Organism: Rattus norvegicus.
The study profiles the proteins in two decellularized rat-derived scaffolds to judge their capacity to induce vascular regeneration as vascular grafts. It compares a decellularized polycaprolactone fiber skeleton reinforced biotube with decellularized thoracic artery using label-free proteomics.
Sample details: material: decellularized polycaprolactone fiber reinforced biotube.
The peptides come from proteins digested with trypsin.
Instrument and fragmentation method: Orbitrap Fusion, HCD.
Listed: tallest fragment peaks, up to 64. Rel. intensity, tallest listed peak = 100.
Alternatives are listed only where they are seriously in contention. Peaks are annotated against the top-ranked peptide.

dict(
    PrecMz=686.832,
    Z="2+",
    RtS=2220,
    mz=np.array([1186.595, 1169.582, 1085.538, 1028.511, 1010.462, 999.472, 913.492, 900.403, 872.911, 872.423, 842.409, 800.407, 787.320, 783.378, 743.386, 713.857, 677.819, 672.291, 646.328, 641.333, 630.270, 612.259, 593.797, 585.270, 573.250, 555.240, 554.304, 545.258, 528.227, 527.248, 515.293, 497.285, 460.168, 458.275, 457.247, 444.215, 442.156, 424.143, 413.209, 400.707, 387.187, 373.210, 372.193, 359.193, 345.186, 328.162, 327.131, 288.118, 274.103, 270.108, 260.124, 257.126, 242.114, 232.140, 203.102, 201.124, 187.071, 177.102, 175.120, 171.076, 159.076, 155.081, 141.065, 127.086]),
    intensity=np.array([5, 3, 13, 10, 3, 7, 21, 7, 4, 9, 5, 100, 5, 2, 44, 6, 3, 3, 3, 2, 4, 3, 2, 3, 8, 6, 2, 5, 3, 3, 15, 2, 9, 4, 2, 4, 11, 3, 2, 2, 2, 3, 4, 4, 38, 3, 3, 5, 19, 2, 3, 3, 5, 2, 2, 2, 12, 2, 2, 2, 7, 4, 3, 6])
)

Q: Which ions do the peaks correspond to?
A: [(175.120, "y1 +R"), (232.140, "y2 +G"), (345.186, "y3 +P[Oxidation]"), (458.275, "y4 +L"), (515.293, "y5 +G"), (646.328, "y6 +M"), (743.386, "y7 +P"), (372.193, "y7++"), (800.407, "y8 +G"), (400.707, "y8++"), (913.492, "y9 +I"), (457.247, "y9++"), (1028.511, "y10 +D"), (1085.538, "y11 +G"), (1186.595, "y12 +T"), (593.797, "y12++"), (187.071, "b2 +GE"), (288.118, "b3 +T"), (460.168, "b5 +GD"), (573.250, "b6 +I"), (630.270, "b7 +G"), (328.162, "y3-NH3"), (783.378, "y8-NH3"), (270.108, "b3-H2O"), (327.131, "b4-H2O"), (442.156, "b5-H2O"), (555.240, "b6-H2O"), (612.259, "b7-H2O"), (1010.462, "b11-H2O"), (159.076, "a2"), (260.124, "a3"), (545.258, "a6"), (677.819, "precursor-H2O++"), (127.086, "int GP-CO"), (155.081, "int GP"), (171.076, "int P[Oxidation]G"), (274.103, "int TGD"), (387.187, "int TGDI")]

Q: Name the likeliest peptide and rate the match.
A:
1. GETGDIGPMGLP[Oxidation]GR	high